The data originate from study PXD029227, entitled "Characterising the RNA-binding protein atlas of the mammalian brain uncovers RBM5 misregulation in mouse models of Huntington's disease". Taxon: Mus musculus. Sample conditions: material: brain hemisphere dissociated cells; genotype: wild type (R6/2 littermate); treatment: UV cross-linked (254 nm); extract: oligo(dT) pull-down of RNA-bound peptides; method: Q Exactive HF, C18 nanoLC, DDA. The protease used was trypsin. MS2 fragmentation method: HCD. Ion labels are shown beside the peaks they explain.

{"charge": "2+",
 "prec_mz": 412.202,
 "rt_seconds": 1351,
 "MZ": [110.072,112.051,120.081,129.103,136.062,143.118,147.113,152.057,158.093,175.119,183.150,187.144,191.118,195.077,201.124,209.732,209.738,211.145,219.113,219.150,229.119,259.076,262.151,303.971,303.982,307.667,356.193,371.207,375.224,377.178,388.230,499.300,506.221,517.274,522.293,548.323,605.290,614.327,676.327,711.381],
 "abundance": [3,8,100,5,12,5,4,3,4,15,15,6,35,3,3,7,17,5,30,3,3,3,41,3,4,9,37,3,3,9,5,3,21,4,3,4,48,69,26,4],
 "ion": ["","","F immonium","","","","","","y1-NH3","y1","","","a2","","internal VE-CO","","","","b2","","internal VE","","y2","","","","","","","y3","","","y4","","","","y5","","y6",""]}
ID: FAVEDSR (99%)
Explained intensity: 57%
From protein: Tenascin-R (Tnr, Q8BYI9)
Observed mass: 822.389 Da
Order not fixed by the main ion series: none